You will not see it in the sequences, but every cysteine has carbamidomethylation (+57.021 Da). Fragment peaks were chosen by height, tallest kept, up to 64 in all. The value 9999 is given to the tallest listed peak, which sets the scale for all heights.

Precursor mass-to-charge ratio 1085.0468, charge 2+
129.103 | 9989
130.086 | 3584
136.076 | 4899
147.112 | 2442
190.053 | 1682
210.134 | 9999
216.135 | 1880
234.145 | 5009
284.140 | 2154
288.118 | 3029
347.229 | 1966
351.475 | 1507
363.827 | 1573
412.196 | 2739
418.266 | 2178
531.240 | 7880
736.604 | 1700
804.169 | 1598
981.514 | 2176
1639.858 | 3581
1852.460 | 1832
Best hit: KSEADPWQFVITADYALSK
Confidence: 90%
Close rivals: none in contention
Elemental formula: C100H149N23O31; Matched intensity: 65%; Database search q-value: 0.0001; Taxon: Cupriavidus necator; Neutral mass: 2168.079 Da; Order not shown by the fragments: K1-S2, E3-D5, P6-Y15
Peak identities: 129.103 -> y1-H2O+ | 130.086 -> y1-NH3+ | 136.076 -> imm. Y | 147.112 -> y1+ | 216.135 -> b2+ | 234.145 -> y2+ | 284.140 -> internal PW | 288.118 -> internal SEA | 347.229 -> y3+ | 412.196 -> internal PWQ | 418.266 -> y4+ | 531.240 -> b5+

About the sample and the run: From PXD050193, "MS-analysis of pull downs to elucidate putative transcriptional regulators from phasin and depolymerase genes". Organism(s): Cupriavidus necator H16. Sample conditions: strain: Re2058/pCB113 (derived from H16); material: promoter pull-down eluate from crude protein extract; medium: mineral salts medium with canola oil and urea; treatment: promoter DNA pull-down. The digesting enzyme was trypsin. Analysis was carried out on Q Exactive HF. Processing: isotope clusters collapsed and converted to charge 1; other peaks left as measured.